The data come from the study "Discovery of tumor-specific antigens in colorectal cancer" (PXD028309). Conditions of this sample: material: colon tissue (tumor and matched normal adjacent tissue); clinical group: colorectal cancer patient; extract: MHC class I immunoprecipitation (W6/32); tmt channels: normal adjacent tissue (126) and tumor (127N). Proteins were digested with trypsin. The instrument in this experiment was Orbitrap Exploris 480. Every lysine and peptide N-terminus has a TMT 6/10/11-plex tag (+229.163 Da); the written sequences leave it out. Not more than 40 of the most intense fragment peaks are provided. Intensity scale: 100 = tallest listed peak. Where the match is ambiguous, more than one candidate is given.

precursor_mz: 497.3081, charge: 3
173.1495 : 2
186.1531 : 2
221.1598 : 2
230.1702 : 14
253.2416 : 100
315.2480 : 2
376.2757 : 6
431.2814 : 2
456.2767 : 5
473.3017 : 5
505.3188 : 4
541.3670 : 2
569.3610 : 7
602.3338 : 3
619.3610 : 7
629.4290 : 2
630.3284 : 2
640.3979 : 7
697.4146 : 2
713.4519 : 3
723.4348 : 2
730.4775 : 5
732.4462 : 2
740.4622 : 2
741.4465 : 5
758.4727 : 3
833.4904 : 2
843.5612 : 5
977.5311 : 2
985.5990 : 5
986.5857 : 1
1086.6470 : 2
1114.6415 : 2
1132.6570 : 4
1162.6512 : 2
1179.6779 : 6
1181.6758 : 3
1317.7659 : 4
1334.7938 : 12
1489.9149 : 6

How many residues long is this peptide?
It has 9 residues.

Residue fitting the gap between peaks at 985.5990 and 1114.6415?
Here the gap is 129.0425, a match for glutamate (E) with its residue mass of 129.0426.

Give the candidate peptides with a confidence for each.
- SRLATLNEK 0.99

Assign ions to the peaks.
intact tag: 230.1702
y1: 376.2757
b2-NH3: 456.2767
b2: 473.3017
y2: 505.3188
b3-NH3: 569.3610
y3-NH3: 602.3338
y3: 619.3610
b4-NH3: 640.3979
a5: 730.4775
y4: 732.4462
b5-H2O: 740.4622
b5-NH3: 741.4465
b5: 758.4727
y5: 833.4904
b7: 985.5990
a8: 1086.6470
b8: 1114.6415
precursor: 1489.9149

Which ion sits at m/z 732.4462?
Ion y4 is the peak at m/z 732.4462: the last 4 residues (LNEK), charge 1+.

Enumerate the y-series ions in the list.
y1, y2, y3, y4 and y5.

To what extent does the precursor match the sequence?
theoretical_mz=497.3083; error=-0.3 ppm.